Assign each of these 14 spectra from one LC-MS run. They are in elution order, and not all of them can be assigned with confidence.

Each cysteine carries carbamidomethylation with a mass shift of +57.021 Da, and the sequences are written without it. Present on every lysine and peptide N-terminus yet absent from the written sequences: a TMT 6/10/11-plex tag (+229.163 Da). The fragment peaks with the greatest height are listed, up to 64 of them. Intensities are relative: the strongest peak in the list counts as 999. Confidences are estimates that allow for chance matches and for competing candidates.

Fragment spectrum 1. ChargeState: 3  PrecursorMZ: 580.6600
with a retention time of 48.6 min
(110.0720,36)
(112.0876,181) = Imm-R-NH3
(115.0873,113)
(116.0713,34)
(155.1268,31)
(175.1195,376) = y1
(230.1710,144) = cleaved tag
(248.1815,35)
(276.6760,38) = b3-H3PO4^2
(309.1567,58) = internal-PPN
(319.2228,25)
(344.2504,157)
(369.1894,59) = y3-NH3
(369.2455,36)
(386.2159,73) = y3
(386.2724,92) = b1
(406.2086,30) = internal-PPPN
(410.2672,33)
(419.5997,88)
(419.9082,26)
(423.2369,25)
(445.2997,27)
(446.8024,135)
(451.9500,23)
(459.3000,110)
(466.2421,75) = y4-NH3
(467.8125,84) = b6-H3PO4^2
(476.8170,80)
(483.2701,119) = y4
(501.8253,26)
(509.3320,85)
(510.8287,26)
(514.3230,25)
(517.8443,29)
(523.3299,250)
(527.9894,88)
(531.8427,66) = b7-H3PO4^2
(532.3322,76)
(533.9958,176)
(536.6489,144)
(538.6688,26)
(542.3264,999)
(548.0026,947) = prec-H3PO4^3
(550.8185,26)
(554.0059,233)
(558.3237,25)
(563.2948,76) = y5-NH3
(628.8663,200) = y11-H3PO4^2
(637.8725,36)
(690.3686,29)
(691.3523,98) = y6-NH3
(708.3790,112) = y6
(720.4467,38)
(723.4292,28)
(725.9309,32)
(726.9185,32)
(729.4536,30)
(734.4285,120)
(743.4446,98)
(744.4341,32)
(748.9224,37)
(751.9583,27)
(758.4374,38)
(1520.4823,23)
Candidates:
* RPS(+79.97)LLRQPPPNR, 0.99
Modified residues: phosphorylation on S3
Intensity explained: 42%
Cleavages seen: 5 of 11
Organism: Mus musculus
Neutral mass: 1738.958 Da
Residues whose order the peaks leave open: P2-R6, Q7-P8, P10-N11

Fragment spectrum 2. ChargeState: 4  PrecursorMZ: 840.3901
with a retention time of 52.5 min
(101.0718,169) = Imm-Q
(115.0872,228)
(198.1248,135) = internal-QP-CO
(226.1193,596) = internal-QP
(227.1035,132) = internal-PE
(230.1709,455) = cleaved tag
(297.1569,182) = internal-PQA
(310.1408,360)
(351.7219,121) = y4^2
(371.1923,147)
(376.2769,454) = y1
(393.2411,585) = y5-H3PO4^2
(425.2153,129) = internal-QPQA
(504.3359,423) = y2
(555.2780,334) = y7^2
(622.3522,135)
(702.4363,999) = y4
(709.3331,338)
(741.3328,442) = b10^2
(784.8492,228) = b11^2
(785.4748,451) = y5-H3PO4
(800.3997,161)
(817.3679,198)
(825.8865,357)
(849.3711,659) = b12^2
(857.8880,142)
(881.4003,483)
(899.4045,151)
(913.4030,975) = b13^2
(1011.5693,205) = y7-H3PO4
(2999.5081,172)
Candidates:
* ETVRSEM(+15.99)CENSEQPQAQPET(+79.97)PTQK, 0.90
Modified residues: oxidation on M7 and phosphorylation on T20
Intensity explained: 73%
Cleavages seen: 8 of 23
Organism: Mus musculus
Neutral mass: 3357.531 Da
Residues whose order the peaks leave open: E1-N10, P14-Q17, P18-T20, P21-T22

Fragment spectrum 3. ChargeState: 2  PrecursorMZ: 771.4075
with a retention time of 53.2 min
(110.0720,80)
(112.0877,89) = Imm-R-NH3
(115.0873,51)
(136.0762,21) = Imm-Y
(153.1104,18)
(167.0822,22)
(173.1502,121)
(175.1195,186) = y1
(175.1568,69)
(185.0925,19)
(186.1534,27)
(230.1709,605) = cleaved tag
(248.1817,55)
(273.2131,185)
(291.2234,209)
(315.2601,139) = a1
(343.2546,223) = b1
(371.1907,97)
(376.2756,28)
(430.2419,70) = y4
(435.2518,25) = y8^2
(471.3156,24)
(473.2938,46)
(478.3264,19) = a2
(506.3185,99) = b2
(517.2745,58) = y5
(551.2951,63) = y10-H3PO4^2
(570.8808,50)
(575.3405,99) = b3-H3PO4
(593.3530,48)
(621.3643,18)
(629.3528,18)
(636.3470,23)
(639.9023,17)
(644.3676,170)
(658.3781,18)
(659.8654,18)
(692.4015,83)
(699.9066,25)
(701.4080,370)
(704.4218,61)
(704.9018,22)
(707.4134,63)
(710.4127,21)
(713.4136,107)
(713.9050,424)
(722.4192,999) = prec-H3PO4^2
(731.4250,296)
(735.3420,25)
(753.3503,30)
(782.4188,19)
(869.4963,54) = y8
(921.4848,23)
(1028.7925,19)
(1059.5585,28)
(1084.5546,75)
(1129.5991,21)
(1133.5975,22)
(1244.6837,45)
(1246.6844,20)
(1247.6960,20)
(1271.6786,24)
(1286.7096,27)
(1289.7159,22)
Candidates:
* IYS(+79.97)PVRSPSAR, 0.95
Modified residues: phosphorylation on S3
Intensity explained: 45%
Cleavages seen: 6 of 10
Organism: Mus musculus
Neutral mass: 1540.800 Da
Residues whose order the peaks leave open: P4-R6, P8-A10

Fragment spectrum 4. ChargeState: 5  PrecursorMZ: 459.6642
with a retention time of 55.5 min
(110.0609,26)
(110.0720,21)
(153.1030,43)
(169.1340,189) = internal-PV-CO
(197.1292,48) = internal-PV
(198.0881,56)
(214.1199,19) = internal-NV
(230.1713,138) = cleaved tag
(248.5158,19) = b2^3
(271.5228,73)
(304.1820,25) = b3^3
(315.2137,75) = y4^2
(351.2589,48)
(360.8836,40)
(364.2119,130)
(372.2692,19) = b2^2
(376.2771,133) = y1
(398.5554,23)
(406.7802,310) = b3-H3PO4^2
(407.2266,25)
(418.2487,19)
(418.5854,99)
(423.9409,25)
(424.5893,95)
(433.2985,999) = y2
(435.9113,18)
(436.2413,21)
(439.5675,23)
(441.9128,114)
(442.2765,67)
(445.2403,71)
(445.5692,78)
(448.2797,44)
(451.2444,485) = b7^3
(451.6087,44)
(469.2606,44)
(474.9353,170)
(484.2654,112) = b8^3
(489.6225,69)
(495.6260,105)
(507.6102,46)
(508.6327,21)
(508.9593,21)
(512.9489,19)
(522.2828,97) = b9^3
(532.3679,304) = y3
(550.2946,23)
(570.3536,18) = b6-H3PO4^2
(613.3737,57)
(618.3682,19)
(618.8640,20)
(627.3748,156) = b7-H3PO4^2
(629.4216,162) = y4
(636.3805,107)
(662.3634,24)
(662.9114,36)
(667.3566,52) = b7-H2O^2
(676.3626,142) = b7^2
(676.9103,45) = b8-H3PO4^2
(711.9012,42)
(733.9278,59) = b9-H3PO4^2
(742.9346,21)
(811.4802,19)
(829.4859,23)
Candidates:
* KRS(+79.97)PTENVNTPVGK, 0.98
Modified residues: phosphorylation on S3
Intensity explained: 63%
Cleavages seen: 9 of 13
Organism: Mus musculus
Neutral mass: 2293.285 Da
Residues whose order the peaks leave open: K1-R2, P4-N7

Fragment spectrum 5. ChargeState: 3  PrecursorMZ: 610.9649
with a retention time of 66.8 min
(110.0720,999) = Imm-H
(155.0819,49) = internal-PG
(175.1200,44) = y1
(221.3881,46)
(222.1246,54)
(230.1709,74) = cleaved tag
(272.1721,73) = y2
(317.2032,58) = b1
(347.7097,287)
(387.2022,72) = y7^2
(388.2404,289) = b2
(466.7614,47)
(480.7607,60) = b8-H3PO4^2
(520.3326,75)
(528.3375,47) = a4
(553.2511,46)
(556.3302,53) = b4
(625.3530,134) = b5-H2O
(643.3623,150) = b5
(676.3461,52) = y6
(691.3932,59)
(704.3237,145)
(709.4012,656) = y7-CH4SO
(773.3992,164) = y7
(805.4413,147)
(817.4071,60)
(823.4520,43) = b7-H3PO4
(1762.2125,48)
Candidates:
* SAPASPT(+79.97)HPGLM(+15.99)SPR, 0.85
* SAPAS(+79.97)PTHPGLM(+15.99)SPR, 0.10
Too few site-determining ions to place the modification firmly.
Modified residues: phosphorylation on T7 and oxidation on M12
Intensity explained: 75%
Cleavages seen: 8 of 14
Organism: Mus musculus
Neutral mass: 1829.873 Da
Residues whose order the peaks leave open: P3-A4, P6-H8, G10-S13

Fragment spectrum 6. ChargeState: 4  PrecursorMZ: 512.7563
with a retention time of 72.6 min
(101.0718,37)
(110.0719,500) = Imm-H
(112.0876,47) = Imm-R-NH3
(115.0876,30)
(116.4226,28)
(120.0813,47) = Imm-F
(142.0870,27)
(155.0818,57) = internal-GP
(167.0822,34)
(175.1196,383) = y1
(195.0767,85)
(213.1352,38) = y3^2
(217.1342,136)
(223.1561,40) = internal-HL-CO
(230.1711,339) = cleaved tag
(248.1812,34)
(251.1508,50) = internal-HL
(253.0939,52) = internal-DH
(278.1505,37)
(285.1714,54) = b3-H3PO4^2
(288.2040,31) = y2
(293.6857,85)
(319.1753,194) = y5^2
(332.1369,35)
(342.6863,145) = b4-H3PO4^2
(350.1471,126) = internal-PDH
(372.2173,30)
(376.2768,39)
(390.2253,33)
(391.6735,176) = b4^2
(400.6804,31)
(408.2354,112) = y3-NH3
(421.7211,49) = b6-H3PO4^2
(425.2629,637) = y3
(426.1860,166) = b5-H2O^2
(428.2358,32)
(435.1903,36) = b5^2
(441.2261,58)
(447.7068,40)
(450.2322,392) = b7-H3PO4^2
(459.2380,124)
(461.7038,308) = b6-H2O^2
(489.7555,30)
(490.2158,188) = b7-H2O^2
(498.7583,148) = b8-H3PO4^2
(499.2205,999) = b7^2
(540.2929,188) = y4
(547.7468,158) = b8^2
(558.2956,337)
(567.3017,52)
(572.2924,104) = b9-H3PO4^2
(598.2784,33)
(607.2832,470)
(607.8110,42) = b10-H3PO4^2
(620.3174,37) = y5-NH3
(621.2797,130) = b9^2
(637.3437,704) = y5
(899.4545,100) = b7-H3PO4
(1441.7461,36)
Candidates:
* RNS(+79.97)DSAGPFAVPDHLR, 0.99
Modified residues: phosphorylation on S3
Intensity explained: 78%
Cleavages seen: 10 of 15
Organism: Mus musculus
Neutral mass: 2046.996 Da
Residues whose order the peaks leave open: R1-D4, A6-G7, A10-V11

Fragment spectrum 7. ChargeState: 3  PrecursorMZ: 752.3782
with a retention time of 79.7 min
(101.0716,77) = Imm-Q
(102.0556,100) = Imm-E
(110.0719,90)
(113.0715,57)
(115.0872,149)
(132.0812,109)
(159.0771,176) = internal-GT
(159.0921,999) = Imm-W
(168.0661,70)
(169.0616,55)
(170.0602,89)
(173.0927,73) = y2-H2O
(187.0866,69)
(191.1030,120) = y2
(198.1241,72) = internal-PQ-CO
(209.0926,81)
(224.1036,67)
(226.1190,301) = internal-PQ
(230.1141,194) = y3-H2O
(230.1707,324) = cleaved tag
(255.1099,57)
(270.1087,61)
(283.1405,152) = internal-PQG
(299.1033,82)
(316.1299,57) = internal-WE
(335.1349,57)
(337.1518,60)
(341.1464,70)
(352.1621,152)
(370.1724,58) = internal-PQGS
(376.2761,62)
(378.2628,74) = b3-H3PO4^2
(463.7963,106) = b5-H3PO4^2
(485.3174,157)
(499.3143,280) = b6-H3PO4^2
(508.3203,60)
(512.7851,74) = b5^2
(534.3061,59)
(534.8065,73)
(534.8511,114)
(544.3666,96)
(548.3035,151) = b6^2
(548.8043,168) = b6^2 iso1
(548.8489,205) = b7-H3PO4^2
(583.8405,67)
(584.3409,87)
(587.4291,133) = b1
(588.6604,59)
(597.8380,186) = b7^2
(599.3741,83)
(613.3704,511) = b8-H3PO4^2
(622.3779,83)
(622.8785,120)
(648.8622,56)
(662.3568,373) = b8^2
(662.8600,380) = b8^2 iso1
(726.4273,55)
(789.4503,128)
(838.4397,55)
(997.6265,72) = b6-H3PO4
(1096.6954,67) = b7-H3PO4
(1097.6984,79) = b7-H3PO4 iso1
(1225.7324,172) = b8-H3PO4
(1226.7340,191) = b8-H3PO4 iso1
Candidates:
* KVS(+79.97)NGAVEPQGSWEGTA, 0.90
Modified residues: phosphorylation on S3
Intensity explained: 68%
Cleavages seen: 6 of 16
Organism: Mus musculus
Neutral mass: 2254.113 Da
Residues whose order the peaks leave open: V2-G5, P9-G15, T16-A17

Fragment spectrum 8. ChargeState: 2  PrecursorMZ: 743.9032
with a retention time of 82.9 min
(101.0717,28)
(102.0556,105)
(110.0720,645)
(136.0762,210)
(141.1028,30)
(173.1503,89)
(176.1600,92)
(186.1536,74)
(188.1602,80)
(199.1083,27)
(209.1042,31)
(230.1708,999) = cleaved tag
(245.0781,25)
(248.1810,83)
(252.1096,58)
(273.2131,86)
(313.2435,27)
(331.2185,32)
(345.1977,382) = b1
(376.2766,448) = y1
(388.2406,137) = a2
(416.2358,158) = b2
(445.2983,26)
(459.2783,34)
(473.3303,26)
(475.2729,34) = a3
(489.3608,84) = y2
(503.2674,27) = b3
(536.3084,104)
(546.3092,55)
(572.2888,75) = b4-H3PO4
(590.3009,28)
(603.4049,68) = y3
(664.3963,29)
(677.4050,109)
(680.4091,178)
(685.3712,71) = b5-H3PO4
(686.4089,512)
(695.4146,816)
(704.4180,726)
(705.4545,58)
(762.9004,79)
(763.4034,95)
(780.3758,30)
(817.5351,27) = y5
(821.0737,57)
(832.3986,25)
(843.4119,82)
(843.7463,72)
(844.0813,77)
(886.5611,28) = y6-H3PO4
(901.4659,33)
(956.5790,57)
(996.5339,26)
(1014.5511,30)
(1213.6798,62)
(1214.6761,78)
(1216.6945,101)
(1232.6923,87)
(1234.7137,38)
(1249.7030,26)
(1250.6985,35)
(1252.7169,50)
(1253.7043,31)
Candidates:
* DASS(+79.97)LTNLK, 0.60
* DASSLT(+79.97)NLK, 0.40
Too few site-determining ions to place the modification firmly.
Organism: Mus musculus
Neutral mass: 1485.792 Da

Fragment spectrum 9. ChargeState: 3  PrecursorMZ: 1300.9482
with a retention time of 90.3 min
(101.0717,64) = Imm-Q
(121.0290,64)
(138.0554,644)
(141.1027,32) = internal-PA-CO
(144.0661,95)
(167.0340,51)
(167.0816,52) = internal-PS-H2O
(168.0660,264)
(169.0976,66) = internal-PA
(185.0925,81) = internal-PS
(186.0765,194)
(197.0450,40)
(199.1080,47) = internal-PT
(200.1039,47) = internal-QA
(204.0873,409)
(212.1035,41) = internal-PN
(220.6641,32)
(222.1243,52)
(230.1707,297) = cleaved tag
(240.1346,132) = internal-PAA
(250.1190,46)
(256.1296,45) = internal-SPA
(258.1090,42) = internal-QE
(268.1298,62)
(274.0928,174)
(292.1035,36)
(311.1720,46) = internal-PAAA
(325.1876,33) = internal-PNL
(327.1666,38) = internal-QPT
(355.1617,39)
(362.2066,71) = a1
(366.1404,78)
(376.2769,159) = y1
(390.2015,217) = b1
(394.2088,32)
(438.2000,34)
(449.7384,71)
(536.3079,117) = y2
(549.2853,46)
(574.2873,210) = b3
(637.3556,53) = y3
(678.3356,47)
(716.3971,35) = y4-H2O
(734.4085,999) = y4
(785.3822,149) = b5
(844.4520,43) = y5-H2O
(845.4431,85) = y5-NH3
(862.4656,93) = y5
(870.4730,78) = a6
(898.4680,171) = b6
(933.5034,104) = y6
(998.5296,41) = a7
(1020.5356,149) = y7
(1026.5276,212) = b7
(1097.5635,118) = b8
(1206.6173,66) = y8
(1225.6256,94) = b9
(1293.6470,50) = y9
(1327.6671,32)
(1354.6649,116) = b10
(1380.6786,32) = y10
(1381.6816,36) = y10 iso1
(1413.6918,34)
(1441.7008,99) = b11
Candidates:
* CPSPNLQAQESPAAATTTTS(+79.97)PTSSWSAQPTCK, 0.55
* CPSPNLQAQESPAAATTTT(+79.97)SPTSSWSAQPTCK, 0.10
* CPSPNLQAQESPAAATTT(+79.97)TSPTSSWSAQPTCK, 0.10
* CPSPNLQAQESPAAATT(+79.97)TTSPTSSWSAQPTCK, 0.10
* anything else, 0.15
Too few site-determining ions to place the modification firmly.
Neutral mass: 3899.823 Da

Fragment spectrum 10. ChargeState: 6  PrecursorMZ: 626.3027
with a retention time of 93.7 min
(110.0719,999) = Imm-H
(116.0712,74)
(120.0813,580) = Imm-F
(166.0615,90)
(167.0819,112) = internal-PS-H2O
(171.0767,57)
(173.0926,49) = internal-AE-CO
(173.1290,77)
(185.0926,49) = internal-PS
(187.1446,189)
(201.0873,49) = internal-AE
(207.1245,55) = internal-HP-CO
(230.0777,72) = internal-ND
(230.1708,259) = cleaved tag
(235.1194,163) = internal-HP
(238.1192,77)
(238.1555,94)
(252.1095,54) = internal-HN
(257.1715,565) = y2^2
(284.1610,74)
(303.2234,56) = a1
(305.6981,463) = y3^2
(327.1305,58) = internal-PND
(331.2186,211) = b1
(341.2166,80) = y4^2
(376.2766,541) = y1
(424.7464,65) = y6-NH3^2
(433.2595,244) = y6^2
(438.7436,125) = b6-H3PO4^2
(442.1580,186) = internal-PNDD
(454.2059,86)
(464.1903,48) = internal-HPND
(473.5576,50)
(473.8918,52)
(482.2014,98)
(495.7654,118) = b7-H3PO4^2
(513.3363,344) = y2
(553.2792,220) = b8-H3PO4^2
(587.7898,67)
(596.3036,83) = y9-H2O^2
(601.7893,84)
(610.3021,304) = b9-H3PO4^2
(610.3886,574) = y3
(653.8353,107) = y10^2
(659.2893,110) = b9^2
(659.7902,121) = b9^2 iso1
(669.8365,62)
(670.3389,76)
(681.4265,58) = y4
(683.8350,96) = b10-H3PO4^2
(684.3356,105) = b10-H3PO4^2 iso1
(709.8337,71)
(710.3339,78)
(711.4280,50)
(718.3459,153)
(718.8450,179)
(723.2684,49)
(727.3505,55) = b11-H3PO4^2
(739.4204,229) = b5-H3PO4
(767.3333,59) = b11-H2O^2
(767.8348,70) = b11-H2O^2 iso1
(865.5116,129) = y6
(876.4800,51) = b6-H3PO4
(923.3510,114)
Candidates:
* TPS(+79.97)ELHNDNFSLSTIAEGSHPNDDPSAPHK, 0.85
* anything else, 0.15
Modified residues: phosphorylation on S3
Intensity explained: 80%
Cleavages seen: 8 of 29
Organism: Mus musculus
Neutral mass: 3751.773 Da
Residues whose order the peaks leave open: P2-N9, F10-H20, P21-D24, P25-S26

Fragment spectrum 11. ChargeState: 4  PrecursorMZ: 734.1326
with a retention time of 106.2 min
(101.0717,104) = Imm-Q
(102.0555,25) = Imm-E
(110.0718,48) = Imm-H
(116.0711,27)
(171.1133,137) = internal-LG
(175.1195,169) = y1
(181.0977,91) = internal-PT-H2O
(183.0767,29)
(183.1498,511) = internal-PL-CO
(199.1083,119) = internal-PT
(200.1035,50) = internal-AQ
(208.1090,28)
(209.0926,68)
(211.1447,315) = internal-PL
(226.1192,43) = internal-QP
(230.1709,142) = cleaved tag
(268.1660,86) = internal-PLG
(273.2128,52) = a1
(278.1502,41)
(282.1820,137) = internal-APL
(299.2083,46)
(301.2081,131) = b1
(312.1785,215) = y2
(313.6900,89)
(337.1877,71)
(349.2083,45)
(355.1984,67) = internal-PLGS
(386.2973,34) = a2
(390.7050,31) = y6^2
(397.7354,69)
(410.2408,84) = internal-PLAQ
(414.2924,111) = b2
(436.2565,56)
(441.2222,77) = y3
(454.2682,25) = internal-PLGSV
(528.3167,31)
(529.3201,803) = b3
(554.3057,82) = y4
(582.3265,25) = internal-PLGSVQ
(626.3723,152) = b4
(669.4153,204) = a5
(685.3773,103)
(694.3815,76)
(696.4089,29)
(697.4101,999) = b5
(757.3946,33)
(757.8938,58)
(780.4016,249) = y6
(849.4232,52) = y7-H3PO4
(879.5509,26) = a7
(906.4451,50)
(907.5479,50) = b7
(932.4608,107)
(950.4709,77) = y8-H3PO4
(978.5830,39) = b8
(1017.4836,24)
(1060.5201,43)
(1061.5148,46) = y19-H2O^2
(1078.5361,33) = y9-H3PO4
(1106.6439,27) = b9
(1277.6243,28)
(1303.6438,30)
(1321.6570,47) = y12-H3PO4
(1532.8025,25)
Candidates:
* ALDPAPLAQPTPLGSVQTS(+79.97)PELEHR, 0.98
Modified residues: phosphorylation on S19
Intensity explained: 83%
Cleavages seen: 13 of 24
Organism: Mus musculus
Neutral mass: 2932.501 Da
Residues whose order the peaks leave open: P6-L7, P10-S19, P20-E21

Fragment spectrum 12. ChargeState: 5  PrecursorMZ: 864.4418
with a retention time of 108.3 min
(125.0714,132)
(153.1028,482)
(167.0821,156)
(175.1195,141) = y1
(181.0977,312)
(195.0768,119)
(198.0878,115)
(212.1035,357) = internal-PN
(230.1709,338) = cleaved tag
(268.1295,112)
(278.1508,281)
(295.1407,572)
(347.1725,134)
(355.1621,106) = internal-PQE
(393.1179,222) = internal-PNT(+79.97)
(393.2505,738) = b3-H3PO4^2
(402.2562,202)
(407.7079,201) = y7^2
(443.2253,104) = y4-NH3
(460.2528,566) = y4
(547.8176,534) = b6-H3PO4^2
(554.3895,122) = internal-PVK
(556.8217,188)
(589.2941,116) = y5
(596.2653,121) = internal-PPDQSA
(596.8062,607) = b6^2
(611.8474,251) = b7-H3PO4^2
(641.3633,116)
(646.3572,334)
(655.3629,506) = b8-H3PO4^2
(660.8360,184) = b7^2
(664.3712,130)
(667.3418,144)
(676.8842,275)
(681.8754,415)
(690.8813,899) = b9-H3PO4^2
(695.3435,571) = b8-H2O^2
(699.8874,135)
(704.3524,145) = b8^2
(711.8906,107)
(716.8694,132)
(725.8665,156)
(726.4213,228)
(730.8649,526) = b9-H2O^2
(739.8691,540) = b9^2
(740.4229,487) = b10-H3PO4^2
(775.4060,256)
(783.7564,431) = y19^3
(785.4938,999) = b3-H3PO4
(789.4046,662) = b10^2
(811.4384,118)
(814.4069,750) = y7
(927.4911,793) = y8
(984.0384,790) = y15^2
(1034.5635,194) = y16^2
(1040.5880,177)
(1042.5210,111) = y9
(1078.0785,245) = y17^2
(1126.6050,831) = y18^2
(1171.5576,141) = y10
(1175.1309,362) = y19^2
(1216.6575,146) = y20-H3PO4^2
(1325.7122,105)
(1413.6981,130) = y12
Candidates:
* EKS(+79.97)PPDQSAVPNT(+79.97)PPSTPVKLEEDLPQEPTSR, 0.99
Modified residues: phosphorylation on S3 and phosphorylation on T13
Intensity explained: 73%
Cleavages seen: 18 of 31
Organism: Mus musculus
Neutral mass: 4317.173 Da
Residues whose order the peaks leave open: E1-D6, P11-T13, P18-K20, L21-E22, P26-Q27, P29-S31

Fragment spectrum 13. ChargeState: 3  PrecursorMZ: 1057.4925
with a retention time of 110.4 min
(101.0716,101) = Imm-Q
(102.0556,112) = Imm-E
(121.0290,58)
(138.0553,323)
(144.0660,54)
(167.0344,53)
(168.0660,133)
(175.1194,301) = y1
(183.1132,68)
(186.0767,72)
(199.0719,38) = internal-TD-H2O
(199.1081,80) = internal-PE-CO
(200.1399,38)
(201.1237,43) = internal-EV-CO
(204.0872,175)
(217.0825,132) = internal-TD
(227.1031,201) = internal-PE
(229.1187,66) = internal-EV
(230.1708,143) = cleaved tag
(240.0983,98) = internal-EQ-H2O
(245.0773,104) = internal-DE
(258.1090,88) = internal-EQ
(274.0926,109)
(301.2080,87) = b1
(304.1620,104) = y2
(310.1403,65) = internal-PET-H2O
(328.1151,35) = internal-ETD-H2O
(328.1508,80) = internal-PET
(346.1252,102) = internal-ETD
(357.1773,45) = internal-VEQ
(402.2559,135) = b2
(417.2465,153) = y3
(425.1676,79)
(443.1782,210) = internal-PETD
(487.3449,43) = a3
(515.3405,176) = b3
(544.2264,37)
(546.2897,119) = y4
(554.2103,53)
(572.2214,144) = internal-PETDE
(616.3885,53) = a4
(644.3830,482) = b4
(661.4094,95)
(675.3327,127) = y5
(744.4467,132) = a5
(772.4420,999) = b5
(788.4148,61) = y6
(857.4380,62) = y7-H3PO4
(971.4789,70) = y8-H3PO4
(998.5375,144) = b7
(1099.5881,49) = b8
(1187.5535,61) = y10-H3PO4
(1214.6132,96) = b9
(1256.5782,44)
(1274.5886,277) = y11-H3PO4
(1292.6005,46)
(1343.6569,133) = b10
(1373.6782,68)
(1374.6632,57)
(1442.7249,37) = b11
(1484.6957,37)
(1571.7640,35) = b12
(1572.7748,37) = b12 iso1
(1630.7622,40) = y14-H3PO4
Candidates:
* ATLEQPETDEVEQVSESNS(+79.97)IEELER, 0.98
Modified residues: phosphorylation on S19
Intensity explained: 79%
Cleavages seen: 17 of 24
Organism: Mus musculus
Neutral mass: 3169.456 Da
Residues whose order the peaks leave open: P6-E7, Q13-S19

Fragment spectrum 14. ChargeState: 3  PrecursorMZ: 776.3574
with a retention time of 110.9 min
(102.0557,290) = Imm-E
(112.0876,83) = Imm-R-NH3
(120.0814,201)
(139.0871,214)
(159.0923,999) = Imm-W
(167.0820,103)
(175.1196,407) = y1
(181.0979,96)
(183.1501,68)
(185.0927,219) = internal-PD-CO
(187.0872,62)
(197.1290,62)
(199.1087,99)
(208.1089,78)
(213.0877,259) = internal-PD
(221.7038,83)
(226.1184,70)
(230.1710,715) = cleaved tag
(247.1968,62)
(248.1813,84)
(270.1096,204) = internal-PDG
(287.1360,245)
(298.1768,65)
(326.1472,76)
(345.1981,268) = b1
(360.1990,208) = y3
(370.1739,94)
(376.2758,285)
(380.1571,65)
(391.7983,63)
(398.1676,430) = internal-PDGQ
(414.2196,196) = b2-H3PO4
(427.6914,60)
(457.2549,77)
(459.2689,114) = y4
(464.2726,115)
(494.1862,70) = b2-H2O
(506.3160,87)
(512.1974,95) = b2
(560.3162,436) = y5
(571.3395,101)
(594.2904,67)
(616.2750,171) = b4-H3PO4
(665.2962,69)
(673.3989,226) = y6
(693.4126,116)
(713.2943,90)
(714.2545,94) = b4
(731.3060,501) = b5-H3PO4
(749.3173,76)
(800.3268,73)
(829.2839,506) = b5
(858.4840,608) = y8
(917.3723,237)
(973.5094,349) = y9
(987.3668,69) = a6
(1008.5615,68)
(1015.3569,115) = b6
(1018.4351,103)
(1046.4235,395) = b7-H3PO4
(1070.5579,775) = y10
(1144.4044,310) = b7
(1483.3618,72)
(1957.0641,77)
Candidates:
* DS(+79.97)SDDWEIPDGQITVGQR, 0.95
Modified residues: phosphorylation on S2
Intensity explained: 71%
Cleavages seen: 14 of 17
Organism: Mus musculus
Neutral mass: 2326.050 Da
Residues whose order the peaks leave open: S3-D4, G11-Q12, G16-Q17

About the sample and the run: Taxonomy: Mus musculus. Phosphoproteomics of mouse models of neurodegeneration (CK-p25, 5XFAD, Tau P301S) in hippocampus and cortex, compared with wild-type or control mice. TMT-multiplexed peptides were enriched for phosphotyrosine, MAPK/CDK substrate motifs or global phosphopeptides. Sample conditions: method: TMT labelled, phosphopeptide enrichment, LC-MS/MS. Digest: trypsin. The fragmentation method was HCD.